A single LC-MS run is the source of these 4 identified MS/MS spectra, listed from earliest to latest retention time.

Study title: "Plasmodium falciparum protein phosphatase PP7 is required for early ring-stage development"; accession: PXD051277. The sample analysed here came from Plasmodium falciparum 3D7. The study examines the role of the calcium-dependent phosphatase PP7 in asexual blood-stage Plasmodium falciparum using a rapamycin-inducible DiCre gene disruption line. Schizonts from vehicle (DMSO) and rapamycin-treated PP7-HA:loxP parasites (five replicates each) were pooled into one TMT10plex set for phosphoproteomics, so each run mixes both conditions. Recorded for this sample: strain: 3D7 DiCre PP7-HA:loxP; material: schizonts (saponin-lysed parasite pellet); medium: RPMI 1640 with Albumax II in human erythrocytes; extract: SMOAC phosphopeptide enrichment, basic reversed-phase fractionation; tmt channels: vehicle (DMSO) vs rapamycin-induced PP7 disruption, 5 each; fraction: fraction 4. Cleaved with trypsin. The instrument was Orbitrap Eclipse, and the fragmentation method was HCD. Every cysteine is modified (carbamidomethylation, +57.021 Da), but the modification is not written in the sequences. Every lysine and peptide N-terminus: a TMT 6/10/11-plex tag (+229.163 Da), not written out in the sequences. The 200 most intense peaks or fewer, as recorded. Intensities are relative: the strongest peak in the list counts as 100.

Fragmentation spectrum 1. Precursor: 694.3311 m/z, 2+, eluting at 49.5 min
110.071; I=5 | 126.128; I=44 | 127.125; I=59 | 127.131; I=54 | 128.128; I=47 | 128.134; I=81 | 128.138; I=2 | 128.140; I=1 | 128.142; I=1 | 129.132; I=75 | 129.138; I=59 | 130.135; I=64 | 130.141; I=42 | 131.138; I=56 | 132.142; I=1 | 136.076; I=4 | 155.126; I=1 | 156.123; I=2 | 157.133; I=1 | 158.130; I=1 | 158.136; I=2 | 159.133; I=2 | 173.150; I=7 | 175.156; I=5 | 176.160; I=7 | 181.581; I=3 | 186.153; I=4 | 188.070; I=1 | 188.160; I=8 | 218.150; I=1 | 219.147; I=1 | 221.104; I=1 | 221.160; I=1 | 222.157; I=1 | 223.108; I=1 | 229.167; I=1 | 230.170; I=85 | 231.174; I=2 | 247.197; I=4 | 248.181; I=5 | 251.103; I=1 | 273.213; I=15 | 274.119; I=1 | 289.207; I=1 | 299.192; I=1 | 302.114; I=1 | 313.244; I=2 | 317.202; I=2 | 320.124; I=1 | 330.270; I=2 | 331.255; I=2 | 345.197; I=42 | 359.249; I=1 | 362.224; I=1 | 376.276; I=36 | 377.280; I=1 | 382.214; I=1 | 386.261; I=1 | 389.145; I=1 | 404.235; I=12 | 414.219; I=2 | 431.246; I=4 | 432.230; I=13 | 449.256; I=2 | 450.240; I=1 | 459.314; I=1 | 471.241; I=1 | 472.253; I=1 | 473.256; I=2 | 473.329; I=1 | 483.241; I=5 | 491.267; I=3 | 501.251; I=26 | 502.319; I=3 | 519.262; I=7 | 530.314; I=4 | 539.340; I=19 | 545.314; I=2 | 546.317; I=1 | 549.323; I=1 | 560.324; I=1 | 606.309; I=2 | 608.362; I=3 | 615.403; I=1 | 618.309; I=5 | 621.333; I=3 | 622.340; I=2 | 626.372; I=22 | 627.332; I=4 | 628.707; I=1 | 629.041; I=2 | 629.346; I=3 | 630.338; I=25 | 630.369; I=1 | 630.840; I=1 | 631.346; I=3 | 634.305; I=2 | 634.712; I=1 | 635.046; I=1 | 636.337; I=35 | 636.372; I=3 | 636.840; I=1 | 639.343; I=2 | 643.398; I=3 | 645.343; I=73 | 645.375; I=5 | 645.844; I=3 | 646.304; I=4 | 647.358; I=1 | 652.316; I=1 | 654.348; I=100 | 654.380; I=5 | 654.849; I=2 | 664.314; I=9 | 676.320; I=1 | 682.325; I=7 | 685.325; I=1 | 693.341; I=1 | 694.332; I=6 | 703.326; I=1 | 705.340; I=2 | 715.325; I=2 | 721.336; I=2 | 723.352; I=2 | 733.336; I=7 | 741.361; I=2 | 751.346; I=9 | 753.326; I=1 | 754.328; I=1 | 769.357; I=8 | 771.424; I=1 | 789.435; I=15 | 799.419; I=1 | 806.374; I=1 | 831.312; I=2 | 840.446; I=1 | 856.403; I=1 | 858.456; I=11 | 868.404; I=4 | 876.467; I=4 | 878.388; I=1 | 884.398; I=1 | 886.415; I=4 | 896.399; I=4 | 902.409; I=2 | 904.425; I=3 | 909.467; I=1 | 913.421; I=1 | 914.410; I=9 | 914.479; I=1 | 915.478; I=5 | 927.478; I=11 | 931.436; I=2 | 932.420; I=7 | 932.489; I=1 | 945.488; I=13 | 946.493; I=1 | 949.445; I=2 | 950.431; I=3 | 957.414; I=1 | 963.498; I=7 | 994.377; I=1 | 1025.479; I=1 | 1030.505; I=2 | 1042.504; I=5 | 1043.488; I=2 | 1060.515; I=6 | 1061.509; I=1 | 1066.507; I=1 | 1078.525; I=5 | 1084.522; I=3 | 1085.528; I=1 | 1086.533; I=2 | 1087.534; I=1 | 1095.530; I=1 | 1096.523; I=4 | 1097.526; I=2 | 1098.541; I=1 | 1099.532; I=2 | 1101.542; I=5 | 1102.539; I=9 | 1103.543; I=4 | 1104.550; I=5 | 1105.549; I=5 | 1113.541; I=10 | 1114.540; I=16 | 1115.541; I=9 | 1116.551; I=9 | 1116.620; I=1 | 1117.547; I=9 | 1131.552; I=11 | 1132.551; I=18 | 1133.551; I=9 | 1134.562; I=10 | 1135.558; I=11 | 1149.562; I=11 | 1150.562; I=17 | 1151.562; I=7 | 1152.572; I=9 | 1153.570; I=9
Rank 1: DSS[Phospho]YSYK
Match confidence: 0.95
Calculated monoisotopic mass: 1386.6474 Da | Organism: Plasmodium falciparum | Measured neutral mass: 1386.648 Da | Order taken from the database: none
Fragment assignments: 230.170: tag ion, 128.134: reporter ion, 129.132: reporter ion, 645.343: prec-98^2+, 130.135: reporter ion, 127.125: reporter ion, 129.138: reporter ion, 131.138: reporter ion, 127.131: reporter ion, 128.128: reporter ion, 126.128: reporter ion, 130.141: reporter ion, 345.197: b1, 376.276: y1, 501.251: b3-98, 626.372: y3, 539.340: y2, 789.435: y4, 945.488: y6-98, 432.230: b2, 404.235: a2, 858.456: y5-98, 914.410: b6-98, 664.314: b4-98, 751.346: b5-98, 694.332: prec^2+, 136.076: Imm-Y, 608.362: y3-18, 645.844: prec-98^2+ iso1, 317.202: a1, 414.219: b2-18, 231.174: tag ion iso1, 831.312: b5-18, 128.138: reporter ion, 377.280: y1 iso1, 685.325: prec-18^2+, 771.424: y4-18, 359.249: y1-17, 994.377: b6-18, 128.140: reporter ion, 132.142: reporter ion iso1, 946.493: y6-98 iso1, 128.142: reporter ion

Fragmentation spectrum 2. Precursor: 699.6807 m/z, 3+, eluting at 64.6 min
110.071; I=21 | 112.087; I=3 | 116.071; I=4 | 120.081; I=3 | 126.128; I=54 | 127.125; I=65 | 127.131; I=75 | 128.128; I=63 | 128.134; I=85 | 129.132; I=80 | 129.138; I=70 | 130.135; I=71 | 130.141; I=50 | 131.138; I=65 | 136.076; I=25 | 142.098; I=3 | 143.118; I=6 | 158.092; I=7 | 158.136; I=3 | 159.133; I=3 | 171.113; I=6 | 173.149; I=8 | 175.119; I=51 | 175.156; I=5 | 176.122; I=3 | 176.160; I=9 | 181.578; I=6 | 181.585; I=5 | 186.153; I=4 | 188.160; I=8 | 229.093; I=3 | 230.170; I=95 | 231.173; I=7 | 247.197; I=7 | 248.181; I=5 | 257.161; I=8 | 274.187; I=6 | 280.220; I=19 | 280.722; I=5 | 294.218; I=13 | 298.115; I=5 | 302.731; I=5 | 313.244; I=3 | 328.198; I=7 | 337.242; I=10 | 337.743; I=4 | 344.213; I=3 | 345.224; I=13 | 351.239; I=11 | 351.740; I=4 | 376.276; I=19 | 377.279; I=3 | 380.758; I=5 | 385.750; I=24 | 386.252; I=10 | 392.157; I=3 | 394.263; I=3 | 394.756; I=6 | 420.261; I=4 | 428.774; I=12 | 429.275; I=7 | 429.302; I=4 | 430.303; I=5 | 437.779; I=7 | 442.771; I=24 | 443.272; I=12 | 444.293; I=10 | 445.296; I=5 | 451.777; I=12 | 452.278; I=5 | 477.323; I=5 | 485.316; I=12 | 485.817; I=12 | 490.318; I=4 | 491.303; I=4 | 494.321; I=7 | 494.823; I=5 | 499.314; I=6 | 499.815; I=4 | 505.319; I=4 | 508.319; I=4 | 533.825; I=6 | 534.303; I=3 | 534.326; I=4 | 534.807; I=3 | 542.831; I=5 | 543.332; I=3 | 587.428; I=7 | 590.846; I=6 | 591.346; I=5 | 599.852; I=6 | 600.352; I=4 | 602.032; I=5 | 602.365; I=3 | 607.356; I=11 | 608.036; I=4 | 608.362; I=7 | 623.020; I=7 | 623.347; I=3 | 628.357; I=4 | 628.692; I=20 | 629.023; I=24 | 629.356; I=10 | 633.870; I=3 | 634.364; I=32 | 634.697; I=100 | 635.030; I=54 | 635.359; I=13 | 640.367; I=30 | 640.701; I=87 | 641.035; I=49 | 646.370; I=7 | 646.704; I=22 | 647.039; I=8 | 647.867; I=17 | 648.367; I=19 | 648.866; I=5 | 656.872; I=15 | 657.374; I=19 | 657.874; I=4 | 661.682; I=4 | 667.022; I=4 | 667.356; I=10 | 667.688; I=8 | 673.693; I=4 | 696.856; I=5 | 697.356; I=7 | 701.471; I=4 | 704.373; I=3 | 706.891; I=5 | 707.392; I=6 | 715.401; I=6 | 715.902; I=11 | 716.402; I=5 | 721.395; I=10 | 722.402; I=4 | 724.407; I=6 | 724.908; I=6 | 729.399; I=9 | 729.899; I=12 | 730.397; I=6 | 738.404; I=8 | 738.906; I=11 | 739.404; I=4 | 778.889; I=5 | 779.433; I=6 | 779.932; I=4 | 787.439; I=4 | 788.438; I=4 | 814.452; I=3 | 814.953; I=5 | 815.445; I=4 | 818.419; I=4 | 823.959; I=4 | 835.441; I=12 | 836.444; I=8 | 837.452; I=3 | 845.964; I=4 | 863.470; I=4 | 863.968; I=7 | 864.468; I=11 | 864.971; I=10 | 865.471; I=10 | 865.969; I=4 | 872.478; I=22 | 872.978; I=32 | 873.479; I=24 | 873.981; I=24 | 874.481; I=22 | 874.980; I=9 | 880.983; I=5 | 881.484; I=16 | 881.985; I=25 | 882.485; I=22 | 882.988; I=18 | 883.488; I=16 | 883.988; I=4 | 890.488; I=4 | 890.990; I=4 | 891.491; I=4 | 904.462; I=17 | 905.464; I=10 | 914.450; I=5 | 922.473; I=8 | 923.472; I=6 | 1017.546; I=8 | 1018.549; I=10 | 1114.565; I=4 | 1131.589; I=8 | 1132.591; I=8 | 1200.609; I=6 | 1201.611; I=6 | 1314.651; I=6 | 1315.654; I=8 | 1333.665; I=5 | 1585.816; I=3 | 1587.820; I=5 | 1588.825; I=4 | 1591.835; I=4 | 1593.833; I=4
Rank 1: KNS[Phospho]NLS[Phospho]NNYVAVR
Match confidence: 0.99
Calculated monoisotopic mass: 2096.0223 Da | Organism: Plasmodium falciparum | Measured neutral mass: 2096.020 Da | Order taken from the database: S3-S6
Fragment assignments: 230.170: tag ion, 128.134: reporter ion, 129.132: reporter ion, 127.131: reporter ion, 130.135: reporter ion, 129.138: reporter ion, 131.138: reporter ion, 127.125: reporter ion, 128.128: reporter ion, 126.128: reporter ion, 175.119: y1, 130.141: reporter ion, 136.076: Imm-Y, 385.750: b3-98^2+, 442.771: b4-98^2+, 904.462: y8-98, 345.224: y3, 294.218: b1^2+, 835.441: y7, 443.272: b4-98^2+ iso1, 351.239: b2^2+, 607.356: y5, 905.464: y8-98 iso1, 721.395: y6, 386.252: b3-98^2+ iso1, 1018.549: y9-98 iso1, 444.293: y4, 1131.589: y10-98, 1017.546: y9-98, 836.444: y7 iso1, 257.161: y2-17, 1132.591: y10-98 iso1, 158.092: y1-17, 697.356: b8-98^2+ iso1, 328.198: y3-17, 587.428: b1, 231.173: tag ion iso1, 608.362: y5 iso1, 274.187: y2, 499.314: b5-98^2+, 696.856: b8-98^2+, 445.296: y4 iso1, 351.740: b2^2+ iso1, 701.471: b2, 499.815: b5-98^2+ iso1, 722.402: y6 iso1, 818.419: y7-17, 667.022: prec-98^3+, 112.087: Imm-R-17, 392.157: NNY internal, 704.373: y6-17, 176.122: y1 iso1, 837.452: y7 iso2

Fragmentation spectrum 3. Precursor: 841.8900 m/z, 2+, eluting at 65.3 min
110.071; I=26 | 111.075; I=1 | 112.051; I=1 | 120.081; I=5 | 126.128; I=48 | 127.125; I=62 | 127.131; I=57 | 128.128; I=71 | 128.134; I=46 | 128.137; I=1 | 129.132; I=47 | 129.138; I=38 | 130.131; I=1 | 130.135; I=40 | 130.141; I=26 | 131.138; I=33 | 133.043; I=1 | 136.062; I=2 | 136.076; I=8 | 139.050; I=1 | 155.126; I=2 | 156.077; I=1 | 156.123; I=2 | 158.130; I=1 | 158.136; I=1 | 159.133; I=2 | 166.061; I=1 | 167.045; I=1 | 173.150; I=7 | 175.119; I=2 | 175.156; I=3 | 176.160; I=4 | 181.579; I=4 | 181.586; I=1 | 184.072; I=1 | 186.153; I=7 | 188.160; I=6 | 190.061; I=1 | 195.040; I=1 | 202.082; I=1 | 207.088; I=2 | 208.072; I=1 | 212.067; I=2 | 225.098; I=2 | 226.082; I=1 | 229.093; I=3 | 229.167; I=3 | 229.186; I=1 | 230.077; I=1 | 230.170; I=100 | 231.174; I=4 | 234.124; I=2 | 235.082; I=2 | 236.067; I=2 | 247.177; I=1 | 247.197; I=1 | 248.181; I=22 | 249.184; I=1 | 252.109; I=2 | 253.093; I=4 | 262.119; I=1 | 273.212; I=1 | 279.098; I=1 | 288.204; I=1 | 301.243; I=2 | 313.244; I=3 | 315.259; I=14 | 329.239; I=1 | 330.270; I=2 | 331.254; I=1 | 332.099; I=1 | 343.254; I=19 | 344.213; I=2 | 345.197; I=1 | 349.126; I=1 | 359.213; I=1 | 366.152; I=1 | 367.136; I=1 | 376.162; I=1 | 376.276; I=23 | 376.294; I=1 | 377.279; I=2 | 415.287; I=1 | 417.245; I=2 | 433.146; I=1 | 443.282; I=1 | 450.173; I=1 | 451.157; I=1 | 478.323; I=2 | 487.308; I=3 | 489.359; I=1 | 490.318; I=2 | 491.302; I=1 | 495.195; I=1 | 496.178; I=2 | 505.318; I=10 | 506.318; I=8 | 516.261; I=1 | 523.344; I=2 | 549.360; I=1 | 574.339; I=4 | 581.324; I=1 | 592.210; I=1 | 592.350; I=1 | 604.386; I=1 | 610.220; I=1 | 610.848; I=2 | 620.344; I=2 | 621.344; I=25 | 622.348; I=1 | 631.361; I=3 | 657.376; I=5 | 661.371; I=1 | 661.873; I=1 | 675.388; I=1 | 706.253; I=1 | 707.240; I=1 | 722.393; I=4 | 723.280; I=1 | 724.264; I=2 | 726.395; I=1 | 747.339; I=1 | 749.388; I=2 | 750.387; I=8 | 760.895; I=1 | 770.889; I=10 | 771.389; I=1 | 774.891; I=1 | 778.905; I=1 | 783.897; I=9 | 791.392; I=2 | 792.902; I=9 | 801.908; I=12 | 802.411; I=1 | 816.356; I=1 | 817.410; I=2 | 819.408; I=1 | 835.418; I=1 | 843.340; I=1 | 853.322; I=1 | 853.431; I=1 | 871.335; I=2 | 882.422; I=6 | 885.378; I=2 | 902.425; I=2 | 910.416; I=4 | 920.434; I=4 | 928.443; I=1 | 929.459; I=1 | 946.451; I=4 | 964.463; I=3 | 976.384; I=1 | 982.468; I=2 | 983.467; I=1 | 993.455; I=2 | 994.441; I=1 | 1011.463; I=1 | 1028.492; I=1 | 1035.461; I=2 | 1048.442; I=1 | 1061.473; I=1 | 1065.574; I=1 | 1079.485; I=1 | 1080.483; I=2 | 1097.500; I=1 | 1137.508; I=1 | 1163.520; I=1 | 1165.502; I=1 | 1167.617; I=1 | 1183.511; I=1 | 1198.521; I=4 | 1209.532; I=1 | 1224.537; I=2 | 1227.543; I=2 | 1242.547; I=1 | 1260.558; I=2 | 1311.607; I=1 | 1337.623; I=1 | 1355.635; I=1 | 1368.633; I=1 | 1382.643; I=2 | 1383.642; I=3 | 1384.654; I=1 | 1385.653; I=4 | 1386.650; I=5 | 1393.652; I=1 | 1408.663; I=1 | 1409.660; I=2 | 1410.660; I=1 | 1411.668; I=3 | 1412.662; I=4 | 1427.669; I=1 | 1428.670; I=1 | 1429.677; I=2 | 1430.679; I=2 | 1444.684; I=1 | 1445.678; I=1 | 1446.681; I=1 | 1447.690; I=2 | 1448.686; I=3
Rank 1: LYDECTS[Phospho]EK
Match confidence: 0.90
Not ruled out: LYDECT[Phospho]SEK, probability 0.10
The peaks do not settle the modification site.
Calculated monoisotopic mass: 1681.7676 Da | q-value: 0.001 | Organism: Plasmodium falciparum | Measured neutral mass: 1681.765 Da | Order taken from the database: Y2-D3
Fragment assignments under the best match: 230.170: tag ion, 128.128: reporter ion, 127.125: reporter ion, 127.131: reporter ion, 126.128: reporter ion, 129.132: reporter ion, 128.134: reporter ion, 130.135: reporter ion, 129.138: reporter ion, 131.138: reporter ion, 130.141: reporter ion, 621.344: b3, 376.276: y1, 343.254: b1, 315.259: a1, 505.318: y2, 792.902: prec-98^2+, 750.387: b4, 136.076: Imm-Y, 882.422: a5, 910.416: b5, 574.339: y3-98, 231.174: tag ion iso1, 722.393: a4, 964.463: y6-98, 487.308: y2-18, 377.279: y1 iso1, 478.323: a2, 993.455: b6-18, 1080.483: b7-98, 1209.532: b8-98, 835.418: y5-98, 1242.547: y8-98, 1079.485: y7-98, 1011.463: b6, 622.348: b3 iso1, 675.388: y4-98, 133.043: Imm-C(cam), 128.137: reporter ion, 983.467: a6, 130.131: reporter ion

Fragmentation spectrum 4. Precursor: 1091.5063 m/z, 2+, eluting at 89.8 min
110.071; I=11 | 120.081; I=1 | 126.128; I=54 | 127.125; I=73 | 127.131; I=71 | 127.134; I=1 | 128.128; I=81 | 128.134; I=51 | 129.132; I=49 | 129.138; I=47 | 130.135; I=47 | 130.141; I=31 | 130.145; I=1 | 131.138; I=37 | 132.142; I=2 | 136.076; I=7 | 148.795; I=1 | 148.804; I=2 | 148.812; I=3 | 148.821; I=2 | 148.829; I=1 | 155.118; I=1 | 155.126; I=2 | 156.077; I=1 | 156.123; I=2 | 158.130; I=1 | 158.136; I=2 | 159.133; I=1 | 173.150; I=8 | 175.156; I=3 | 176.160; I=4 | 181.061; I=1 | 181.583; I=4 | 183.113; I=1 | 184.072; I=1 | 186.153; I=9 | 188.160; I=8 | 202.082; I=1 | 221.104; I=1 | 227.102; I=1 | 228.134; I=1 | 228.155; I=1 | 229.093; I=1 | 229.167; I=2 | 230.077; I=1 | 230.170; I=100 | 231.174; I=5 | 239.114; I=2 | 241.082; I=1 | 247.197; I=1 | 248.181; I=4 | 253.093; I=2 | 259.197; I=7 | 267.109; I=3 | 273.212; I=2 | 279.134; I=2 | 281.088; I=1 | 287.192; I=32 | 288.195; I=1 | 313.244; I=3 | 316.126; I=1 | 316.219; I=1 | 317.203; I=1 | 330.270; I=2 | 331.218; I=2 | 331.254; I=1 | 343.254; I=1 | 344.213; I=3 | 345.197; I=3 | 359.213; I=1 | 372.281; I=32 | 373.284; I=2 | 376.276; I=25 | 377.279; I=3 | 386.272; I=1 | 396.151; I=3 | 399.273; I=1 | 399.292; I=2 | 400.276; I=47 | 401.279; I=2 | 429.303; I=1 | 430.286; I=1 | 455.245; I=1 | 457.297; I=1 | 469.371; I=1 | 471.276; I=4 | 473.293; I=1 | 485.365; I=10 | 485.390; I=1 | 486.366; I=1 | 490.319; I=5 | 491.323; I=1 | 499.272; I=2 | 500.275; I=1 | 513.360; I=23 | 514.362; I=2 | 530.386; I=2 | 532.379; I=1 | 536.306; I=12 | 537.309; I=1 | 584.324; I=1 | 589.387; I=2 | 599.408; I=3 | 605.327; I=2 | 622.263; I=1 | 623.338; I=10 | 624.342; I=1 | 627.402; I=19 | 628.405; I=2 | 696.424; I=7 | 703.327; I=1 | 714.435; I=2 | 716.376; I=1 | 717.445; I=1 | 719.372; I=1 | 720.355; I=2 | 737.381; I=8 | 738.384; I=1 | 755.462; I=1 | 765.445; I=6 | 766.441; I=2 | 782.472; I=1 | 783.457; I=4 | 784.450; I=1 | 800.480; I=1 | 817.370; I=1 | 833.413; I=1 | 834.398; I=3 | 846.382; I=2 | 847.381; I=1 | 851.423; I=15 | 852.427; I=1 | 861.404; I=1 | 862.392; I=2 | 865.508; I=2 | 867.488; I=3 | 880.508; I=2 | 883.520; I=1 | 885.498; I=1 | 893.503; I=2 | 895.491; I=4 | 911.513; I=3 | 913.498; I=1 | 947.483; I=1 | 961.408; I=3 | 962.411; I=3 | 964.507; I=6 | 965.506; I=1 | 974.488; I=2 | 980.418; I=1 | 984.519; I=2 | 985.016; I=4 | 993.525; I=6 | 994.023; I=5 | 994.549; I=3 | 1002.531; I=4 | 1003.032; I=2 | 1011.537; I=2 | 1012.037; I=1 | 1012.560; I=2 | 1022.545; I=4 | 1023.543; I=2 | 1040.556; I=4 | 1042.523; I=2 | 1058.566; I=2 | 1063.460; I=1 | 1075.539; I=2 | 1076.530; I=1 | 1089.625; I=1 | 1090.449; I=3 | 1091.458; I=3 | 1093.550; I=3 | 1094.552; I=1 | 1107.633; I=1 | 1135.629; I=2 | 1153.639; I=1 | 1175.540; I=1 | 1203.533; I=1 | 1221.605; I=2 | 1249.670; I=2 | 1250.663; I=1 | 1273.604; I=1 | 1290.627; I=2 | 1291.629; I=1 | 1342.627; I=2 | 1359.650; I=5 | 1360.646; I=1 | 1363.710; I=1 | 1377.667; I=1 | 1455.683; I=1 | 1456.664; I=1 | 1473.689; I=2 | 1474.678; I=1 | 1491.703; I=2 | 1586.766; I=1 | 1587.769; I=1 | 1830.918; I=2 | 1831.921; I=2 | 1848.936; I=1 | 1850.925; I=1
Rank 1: GLINS[Phospho]S[Phospho]QEINNSCK
Match confidence: 0.99
Calculated monoisotopic mass: 2180.9944 Da | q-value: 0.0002 | Organism: Plasmodium falciparum | Measured neutral mass: 2180.998 Da | Order taken from the database: none
Fragment assignments: 230.170: tag ion, 128.128: reporter ion, 127.125: reporter ion, 127.131: reporter ion, 126.128: reporter ion, 128.134: reporter ion, 129.132: reporter ion, 130.135: reporter ion, 129.138: reporter ion, 400.276: b2, 131.138: reporter ion, 287.192: b1, 372.281: a2, 130.141: reporter ion, 376.276: y1, 513.360: b3, 627.402: b4, 851.423: y5, 536.306: y2, 485.365: a3, 623.338: y3, 737.381: y4, 696.424: b5-98, 259.197: a1, 964.507: y6, 231.174: tag ion iso1, 834.398: y5-17, 1093.550: y7, 377.279: y1 iso1, 599.408: a4, 628.405: b4 iso1, 1290.627: y9-98, 720.355: y4-17, 373.284: a2 iso1, 401.279: b2 iso1, 514.362: b3 iso1, 605.327: y3-18, 1221.605: y8, 1075.539: y7-18, 1042.523: prec-98^2+, 132.142: reporter ion iso1, 624.342: y3 iso1, 852.427: y5 iso1, 202.082: NS internal, 184.072: NS-18 internal, 833.413: y5-18, 537.309: y2 iso1, 965.506: y6 iso1, 127.134: reporter ion, 228.134: IN internal, 1291.629: y9-98 iso1, 486.366: a3 iso1, 130.145: reporter ion, 1094.552: y7 iso1, 947.483: y6-17, 738.384: y4 iso1, 229.093: NN internal, 719.372: y4-18, 316.126: NNS internal, 288.195: b1 iso1